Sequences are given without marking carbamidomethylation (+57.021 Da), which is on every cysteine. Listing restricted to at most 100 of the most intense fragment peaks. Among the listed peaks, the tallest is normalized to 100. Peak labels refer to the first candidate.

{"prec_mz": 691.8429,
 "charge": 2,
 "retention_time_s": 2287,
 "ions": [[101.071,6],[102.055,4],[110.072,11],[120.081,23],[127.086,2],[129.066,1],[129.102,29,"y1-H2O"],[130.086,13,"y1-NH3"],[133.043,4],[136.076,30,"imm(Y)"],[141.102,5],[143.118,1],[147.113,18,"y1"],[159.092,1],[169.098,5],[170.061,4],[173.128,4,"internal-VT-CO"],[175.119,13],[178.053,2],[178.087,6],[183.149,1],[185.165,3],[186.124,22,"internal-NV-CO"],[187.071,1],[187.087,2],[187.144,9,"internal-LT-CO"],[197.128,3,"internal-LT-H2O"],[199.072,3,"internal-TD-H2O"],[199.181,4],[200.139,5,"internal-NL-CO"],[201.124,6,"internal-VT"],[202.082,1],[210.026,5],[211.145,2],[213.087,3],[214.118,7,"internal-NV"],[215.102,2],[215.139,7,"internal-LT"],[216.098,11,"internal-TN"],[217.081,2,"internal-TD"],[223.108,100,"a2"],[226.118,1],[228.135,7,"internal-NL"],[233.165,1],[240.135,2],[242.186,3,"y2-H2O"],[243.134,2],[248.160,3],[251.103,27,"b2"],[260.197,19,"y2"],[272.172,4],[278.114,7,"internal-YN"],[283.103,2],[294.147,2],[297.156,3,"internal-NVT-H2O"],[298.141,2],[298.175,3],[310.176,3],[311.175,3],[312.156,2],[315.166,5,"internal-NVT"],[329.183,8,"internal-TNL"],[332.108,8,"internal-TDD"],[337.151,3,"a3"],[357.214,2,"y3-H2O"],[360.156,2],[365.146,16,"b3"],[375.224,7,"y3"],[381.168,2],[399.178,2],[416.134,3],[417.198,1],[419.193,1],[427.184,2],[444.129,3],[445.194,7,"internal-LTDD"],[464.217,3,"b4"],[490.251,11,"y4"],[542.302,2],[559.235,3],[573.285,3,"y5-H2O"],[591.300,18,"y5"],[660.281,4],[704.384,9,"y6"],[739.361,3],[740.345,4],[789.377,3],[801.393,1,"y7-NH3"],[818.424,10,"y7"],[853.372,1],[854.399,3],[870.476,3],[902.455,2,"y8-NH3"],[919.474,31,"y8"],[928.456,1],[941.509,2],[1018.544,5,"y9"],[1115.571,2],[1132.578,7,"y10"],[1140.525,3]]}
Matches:
  SYNVTNLTDDLK	near certain
Chemical formula: C59H95N15O23
Calculated mass: 1381.6725 Da
Share of listed intensity explained: 71%
Bonds covered: 10 of 11
Measured neutral mass: 1381.671 Da
Stretches of unproven order: S1-Y2

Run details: Derived from Homo sapiens. Recorded for this sample: material: ejaculated spermatozoa. Protease: trypsin. Fragmentation: HCD.